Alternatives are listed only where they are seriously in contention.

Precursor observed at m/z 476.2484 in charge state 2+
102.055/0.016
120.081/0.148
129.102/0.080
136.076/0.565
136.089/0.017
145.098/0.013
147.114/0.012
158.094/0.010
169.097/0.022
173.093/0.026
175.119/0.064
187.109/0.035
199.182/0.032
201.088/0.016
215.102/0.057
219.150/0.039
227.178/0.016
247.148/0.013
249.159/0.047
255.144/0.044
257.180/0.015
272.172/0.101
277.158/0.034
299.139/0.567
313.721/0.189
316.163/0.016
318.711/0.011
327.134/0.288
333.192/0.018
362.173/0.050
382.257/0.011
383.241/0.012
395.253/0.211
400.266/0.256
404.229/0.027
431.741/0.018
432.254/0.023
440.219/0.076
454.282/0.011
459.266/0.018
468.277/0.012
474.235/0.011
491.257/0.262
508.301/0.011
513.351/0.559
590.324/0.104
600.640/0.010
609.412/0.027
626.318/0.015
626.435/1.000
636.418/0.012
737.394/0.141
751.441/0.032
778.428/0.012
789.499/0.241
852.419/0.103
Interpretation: VDFVSASAR, probability 0.99
Modifications: none
Calculated mass: 950.4821 Da
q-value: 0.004
From protein: Large ribosomal subunit protein uL15 (rplO, B2UQM8)
Order not fixed by the main ion series: S7-A8
Matched peaks: 491.257 = y_5, 120.081 = imm. F, 737.394 = y_7, 590.324 = y_6, 852.419 = y_8, 175.119 = y_1, 215.102 = b_2, 362.173 = b_3, 187.109 = a_2, 404.229 = y_4, 333.192 = y_3, 316.163 = y_3-17, 474.235 = y_5-17, 158.094 = y_1-17

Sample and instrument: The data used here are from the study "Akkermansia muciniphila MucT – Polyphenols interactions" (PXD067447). The sample was obtained from Akkermansia muciniphila ATCC BAA-835. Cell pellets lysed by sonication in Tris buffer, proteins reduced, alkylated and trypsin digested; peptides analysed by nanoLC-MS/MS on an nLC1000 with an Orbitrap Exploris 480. Sample details: strain: MucT (ATCC BAA-835); material: cells; medium: basal medium; treatment: vehicle control; time: 12 h. Cleaved with trypsin. Measured on Orbitrap Exploris 480 (HCD).